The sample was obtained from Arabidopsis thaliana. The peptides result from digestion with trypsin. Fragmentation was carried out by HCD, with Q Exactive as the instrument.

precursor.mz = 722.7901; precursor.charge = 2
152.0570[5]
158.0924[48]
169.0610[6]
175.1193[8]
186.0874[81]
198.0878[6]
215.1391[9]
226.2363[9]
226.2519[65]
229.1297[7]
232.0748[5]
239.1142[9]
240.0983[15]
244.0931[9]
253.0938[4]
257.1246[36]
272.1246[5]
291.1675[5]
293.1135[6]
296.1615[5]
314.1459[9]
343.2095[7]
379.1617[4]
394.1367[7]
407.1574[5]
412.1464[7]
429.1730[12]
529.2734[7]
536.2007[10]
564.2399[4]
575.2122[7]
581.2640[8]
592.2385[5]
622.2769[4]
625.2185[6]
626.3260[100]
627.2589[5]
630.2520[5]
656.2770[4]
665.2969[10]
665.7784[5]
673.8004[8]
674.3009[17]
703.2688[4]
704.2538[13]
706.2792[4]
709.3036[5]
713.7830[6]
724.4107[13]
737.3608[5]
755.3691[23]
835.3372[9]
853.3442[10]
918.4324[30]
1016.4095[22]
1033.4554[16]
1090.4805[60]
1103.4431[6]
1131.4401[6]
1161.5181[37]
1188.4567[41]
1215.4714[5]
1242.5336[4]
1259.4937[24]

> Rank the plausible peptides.
- NAAGDYEPGEVS(ph)R: firm, 99%

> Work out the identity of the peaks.
175.1193,y1
853.3442,y7
1016.4095,y8
1131.4401,y9
1188.4567,y10
1259.4937,y11
630.2520,y11++
186.0874,b2
257.1246,b3
314.1459,b4
429.1730,b5
592.2385,b6
343.2095,y3-H3PO4
529.2734,y5-H3PO4
626.3260,y6-H3PO4
755.3691,y7-H3PO4
835.3372,y7-H2O
918.4324,y8-H3PO4
1033.4554,y9-H3PO4
1090.4805,y10-H3PO4
1161.5181,y11-H3PO4
581.2640,y11-H3PO4++
169.0610,b2-NH3
239.1142,b3-H2O
240.0983,b3-NH3
412.1464,b5-NH3
575.2122,b6-NH3
703.2688,b7-H2O
704.2538,b7-NH3
158.0924,a2
229.1297,a3
564.2399,a6
673.8004,precursor-H3PO4++
713.7830,precursor-H2O++
244.0931,internal AGD
293.1135,internal YE
407.1574,internal AGDY